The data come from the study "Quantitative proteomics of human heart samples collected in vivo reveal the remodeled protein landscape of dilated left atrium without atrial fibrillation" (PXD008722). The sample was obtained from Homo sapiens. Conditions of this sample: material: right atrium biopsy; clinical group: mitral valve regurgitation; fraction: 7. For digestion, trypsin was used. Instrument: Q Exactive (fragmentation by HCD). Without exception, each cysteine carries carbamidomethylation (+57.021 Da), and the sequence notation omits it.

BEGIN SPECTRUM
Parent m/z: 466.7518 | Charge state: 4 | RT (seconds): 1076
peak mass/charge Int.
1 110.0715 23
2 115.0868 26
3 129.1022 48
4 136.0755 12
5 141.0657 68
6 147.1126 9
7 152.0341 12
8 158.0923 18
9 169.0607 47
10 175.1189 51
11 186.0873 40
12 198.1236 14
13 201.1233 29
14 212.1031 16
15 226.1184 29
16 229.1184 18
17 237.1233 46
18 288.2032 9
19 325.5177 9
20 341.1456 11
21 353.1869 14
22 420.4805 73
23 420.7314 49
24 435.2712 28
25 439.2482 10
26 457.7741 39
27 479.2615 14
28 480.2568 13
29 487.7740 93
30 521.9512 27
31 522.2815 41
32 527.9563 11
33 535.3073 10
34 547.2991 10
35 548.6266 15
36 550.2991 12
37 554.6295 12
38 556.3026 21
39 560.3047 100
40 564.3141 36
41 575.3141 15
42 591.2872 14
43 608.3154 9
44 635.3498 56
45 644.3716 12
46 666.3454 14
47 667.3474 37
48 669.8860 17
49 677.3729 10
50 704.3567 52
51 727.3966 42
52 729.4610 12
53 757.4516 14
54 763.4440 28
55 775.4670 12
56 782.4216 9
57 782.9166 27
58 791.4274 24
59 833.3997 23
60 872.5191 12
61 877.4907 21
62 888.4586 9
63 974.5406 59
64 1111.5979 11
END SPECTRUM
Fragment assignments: immonium H 110.07 | a2 158.09 | b2-NH3 169.06 | y1 175.12 | b2 186.09 | internal-PQ-CO 198.12 | internal-NP 212.10 | internal-PQ 226.12 | y2 288.20 | y8+++ 325.52 | internal-PQD 341.15 | y14++++ 420.48 | y14++++ isotope 420.73 | y3 435.27 | y7++ 439.25 | y8-NH3++ 479.26 | internal-DKVH 480.26 | y8++ 487.77 | y13+++ 527.96 | y9-H2O++ 547.30 | y9++ 556.30 | y14+++ 560.30 | y4 564.31 | y5 635.35 | y11++ 669.89 | y12++ 727.40 | y6 763.44 | y13-H2O++ 782.42 | y13-NH3++ 782.92 | y13++ 791.43 | y7 877.49 | y15-NH3++ 888.46 | y8 974.54 | y9 1111.60
Candidates, best first:
* ANPQDKVHPNKAEFIR	very high
PTMs: none
Precursor error: +1.6 ppm
Intensity explained: 60%
Backbone bonds with an ion: 13 of 15
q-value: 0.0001
Residues the ladder does not order: A1-N2, K6-V7